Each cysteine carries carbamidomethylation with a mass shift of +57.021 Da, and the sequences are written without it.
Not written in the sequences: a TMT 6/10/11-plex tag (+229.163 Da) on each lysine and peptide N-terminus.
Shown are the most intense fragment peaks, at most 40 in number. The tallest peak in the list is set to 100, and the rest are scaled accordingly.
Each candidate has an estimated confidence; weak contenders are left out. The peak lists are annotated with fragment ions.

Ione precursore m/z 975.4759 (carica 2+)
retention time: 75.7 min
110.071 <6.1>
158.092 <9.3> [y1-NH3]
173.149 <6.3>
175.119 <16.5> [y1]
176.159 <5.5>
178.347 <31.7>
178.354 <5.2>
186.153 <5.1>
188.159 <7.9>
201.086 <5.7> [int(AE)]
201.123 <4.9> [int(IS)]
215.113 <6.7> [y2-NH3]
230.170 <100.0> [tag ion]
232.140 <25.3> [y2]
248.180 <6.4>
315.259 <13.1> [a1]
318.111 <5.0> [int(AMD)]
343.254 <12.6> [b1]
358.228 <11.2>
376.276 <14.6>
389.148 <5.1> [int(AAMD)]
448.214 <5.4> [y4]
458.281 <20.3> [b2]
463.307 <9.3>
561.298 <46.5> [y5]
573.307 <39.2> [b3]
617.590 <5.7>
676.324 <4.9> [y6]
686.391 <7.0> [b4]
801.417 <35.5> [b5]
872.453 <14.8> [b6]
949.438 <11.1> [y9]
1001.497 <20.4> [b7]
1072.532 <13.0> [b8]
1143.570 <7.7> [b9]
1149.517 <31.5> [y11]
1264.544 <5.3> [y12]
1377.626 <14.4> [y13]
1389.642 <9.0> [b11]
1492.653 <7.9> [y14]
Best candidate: IDDLDAEAAMDISEGR
Estimated confidence: 90%
Other contenders: none in contention
Modifications: only the fixed ones; Precursor error: +6.2 ppm; Explained intensity: 81%; Bond coverage: 14 of 15; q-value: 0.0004; Observed mass: 1948.937 Da; Specificity: one end was not made by the enzyme; Residues the ladder does not order: S13-E14

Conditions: The study covers Homo sapiens and Mus musculus. Sample conditions: material: patient-derived xenograft tumor; clinical group: ER-positive breast cancer; fraction: 05. Digest: trypsin. MS2 spectra: HCD, acquired on LTQ Orbitrap.